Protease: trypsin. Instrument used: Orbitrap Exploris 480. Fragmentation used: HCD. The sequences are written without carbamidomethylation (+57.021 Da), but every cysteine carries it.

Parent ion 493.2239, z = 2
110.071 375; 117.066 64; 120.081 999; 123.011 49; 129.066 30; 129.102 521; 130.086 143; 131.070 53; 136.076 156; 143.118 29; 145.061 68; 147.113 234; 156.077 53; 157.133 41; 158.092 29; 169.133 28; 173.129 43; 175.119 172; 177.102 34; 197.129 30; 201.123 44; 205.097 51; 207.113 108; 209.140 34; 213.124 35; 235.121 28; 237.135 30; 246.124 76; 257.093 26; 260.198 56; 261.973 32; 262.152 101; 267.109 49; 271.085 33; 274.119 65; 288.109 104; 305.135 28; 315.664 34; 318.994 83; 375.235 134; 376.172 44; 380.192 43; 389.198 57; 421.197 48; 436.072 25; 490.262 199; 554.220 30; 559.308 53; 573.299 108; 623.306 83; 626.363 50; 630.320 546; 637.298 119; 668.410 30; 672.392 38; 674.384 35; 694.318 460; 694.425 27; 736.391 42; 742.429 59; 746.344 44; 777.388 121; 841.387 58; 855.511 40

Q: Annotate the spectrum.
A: 175.119 -> y1 +R; 262.152 -> y2 +S; 375.235 -> y3 +I; 490.262 -> y4 +D; 637.298 -> y5 +M[Oxidation]; 694.318 -> y6 +G; 841.387 -> y7 +F; 421.197 -> y7++; 145.061 -> b2 +GS; 158.092 -> y1-NH3; 573.299 -> y5-CH4SO; 630.320 -> y6-CH4SO; 777.388 -> y7-CH4SO; 389.198 -> y7-CH4SO++; 274.119 -> b3-H2O; 117.066 -> a2; 120.081 -> F immonium

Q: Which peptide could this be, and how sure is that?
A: GSFGM[Oxidation]DISR
Match confidence: secure, 99%
Could also be: none close

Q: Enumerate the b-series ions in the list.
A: b2.

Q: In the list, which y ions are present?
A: y1, y2, y3, y4, y5, y6 and y7.